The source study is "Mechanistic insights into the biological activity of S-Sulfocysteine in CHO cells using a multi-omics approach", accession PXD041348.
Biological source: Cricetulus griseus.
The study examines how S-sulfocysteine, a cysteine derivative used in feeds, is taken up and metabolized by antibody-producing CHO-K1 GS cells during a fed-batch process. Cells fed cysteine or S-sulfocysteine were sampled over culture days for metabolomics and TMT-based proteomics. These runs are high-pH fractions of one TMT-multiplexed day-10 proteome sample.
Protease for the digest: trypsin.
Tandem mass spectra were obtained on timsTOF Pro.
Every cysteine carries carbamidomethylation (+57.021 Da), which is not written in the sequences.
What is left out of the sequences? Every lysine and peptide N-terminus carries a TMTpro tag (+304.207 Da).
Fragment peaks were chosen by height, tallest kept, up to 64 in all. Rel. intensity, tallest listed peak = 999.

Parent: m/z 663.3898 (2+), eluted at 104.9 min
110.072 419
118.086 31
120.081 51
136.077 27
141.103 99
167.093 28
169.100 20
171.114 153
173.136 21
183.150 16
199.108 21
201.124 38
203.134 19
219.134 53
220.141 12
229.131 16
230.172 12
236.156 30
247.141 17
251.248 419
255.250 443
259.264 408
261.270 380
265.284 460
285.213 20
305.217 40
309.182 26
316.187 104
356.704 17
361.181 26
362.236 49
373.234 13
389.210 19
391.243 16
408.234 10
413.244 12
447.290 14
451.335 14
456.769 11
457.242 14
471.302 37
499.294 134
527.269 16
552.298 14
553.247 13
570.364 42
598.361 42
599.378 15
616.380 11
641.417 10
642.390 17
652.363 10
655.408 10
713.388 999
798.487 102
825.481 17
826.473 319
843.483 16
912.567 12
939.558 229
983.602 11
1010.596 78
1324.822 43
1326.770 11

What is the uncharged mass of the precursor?
With 1.00728 as the proton mass, (m/z − 1.00728) × 2 = 1324.765 Da.

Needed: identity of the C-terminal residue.
Valine, written V.

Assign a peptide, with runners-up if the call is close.
GHVDILAPTV
ID confidence: 0.99
Runners-up: none in contention

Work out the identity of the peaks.
| m/z | ion |
|---|---|
| 110.072 | H immonium |
| 118.086 | y1+ |
| 171.114 | internal-PT-CO |
| 199.108 | internal-PT |
| 201.124 | y2-H2O+ |
| 219.134 | y2+ |
| 316.187 | y3+ |
| 362.236 | b1+ |
| 471.302 | a2+ |
| 499.294 | b2+ |
| 570.364 | a3+ |
| 598.361 | b3+ |
| 713.388 | b4+ |
| 826.473 | b5+ |
| 939.558 | b6+ |
| 1010.596 | b7+ |

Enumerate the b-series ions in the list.
b1, b2, b3, b4, b5, b6 and b7.